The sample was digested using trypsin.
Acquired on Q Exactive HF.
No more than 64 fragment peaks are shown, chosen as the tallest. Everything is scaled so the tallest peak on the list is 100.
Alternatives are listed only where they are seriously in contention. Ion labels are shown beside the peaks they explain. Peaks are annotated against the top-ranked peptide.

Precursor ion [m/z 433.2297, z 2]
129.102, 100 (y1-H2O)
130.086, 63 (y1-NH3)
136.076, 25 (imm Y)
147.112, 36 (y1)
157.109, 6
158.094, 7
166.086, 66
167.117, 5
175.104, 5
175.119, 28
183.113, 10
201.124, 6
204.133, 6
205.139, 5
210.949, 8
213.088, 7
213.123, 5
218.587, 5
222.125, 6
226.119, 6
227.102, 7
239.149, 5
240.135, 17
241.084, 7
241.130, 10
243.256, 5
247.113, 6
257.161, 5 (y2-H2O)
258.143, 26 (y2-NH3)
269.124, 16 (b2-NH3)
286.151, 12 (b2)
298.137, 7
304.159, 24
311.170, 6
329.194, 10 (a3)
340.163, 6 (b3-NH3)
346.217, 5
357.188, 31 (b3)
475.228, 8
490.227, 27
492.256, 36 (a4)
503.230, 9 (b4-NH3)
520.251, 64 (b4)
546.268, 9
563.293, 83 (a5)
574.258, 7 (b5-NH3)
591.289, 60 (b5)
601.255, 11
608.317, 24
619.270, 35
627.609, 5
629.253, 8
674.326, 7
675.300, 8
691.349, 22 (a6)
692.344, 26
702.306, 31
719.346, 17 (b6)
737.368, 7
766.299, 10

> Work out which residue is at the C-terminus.
The residue is lysine (K).

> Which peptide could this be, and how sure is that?
1. REAYAQK | almost certain, 99%